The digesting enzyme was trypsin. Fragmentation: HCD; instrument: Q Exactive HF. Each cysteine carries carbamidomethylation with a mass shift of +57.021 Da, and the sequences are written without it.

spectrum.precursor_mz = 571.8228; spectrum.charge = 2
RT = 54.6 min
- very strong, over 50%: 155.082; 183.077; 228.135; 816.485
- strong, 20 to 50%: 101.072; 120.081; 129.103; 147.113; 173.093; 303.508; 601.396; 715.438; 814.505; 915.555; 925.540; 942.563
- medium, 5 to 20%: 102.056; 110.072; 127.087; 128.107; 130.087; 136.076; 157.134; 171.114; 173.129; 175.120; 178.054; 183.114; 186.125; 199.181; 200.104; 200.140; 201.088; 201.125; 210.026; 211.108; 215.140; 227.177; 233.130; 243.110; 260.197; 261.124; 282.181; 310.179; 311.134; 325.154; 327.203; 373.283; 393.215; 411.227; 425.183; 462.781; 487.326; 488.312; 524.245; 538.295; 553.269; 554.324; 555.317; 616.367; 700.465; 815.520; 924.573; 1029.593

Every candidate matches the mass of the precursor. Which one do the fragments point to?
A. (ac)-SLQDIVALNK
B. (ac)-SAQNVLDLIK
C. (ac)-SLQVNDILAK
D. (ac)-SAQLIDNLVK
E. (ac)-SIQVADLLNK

The peptide is (ac)-SAQNVLDLIK (B). Per candidate, the matched b and y ions number 1 for A, 9 for B, 1 for C, 5 for D and 2 for E.

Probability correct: 0.90
Marked peaks:
147.113 y1
260.197 y2
373.283 y3
488.312 y4
601.396 y5
700.465 y6
814.505 y7
942.563 y8
201.088 b2
129.103 y1-H2O
130.087 y1-NH3
925.540 y8-NH3
462.781 y8-H2O++
183.077 b2-H2O
311.134 b3-H2O
425.183 b4-H2O
524.245 b5-H2O
102.056 a1
173.093 a2
101.072 imm. Q
Likely co-fragmented peptide: LNVTVEQVIK, charge 2, m/z 571.84; its peaks: b2 228.135, b3 327.203, y4 487.326, y5 616.367, y6 715.438, y7 816.485, y8 915.555, y9 1029.593